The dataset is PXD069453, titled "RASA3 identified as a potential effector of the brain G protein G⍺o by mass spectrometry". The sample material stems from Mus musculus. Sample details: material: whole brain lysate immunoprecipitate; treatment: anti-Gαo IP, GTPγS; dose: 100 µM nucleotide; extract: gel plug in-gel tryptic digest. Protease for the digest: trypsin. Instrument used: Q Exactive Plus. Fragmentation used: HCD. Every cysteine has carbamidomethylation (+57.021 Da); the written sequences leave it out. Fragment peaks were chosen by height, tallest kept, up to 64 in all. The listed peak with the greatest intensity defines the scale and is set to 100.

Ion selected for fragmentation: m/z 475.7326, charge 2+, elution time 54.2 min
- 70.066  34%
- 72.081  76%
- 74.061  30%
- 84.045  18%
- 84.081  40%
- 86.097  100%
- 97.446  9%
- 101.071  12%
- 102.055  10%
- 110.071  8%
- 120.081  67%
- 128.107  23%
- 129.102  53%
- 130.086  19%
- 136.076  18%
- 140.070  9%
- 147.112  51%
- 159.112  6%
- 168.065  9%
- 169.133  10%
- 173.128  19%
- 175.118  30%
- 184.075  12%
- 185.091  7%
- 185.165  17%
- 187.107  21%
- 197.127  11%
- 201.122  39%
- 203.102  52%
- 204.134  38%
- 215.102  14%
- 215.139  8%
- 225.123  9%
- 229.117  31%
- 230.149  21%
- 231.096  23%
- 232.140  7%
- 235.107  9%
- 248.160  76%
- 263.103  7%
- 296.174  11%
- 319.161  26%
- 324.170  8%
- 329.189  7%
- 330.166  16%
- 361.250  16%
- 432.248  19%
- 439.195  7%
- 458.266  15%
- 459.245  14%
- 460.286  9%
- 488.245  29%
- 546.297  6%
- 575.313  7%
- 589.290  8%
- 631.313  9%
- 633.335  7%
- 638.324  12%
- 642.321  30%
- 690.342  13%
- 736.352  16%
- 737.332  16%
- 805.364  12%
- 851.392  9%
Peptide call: VDFTPSER, 99%
Modified residues: none | Mass error: +0.1 ppm | Share of listed intensity explained: 26% | Cleavages seen: 5 of 7 | Neutral mass: 949.451 Da
Fragment assignments:
- 70.066  34% "imm P"
- 72.081  76% "imm V"
- 74.061  30% "imm T"
- 84.045  18% "imm E-18"
- 84.081  40% "none"
- 86.097  100% "none"
- 97.446  9% "none"
- 101.071  12% "none"
- 102.055  10% "imm E"
- 110.071  8% "none"
- 120.081  67% "imm F"
- 128.107  23% "none"
- 129.102  53% "none"
- 130.086  19% "none"
- 136.076  18% "none"
- 140.070  9% "none"
- 147.112  51% "none"
- 159.112  6% "none"
- 168.065  9% "none"
- 169.133  10% "none"
- 173.128  19% "none"
- 175.118  30% "y1"
- 184.075  12% "none"
- 185.091  7% "none"
- 185.165  17% "none"
- 187.107  21% "a2"
- 197.127  11% "none"
- 201.122  39% "none"
- 203.102  52% "none"
- 204.134  38% "none"
- 215.102  14% "b2"
- 215.139  8% "none"
- 225.123  9% "none"
- 229.117  31% "none"
- 230.149  21% "none"
- 231.096  23% "none"
- 232.140  7% "none"
- 235.107  9% "none"
- 248.160  76% "none"
- 263.103  7% "none"
- 296.174  11% "none"
- 319.161  26% "none"
- 324.170  8% "none"
- 329.189  7% "none"
- 330.166  16% "none"
- 361.250  16% "none"
- 432.248  19% "none"
- 439.195  7% "none"
- 458.266  15% "none"
- 459.245  14% "none"
- 460.286  9% "none"
- 488.245  29% "y4"
- 546.297  6% "none"
- 575.313  7% "none"
- 589.290  8% "y5"
- 631.313  9% "none"
- 633.335  7% "none"
- 638.324  12% "none"
- 642.321  30% "none"
- 690.342  13% "none"
- 736.352  16% "y6"
- 737.332  16% "none"
- 805.364  12% "none"
- 851.392  9% "y7"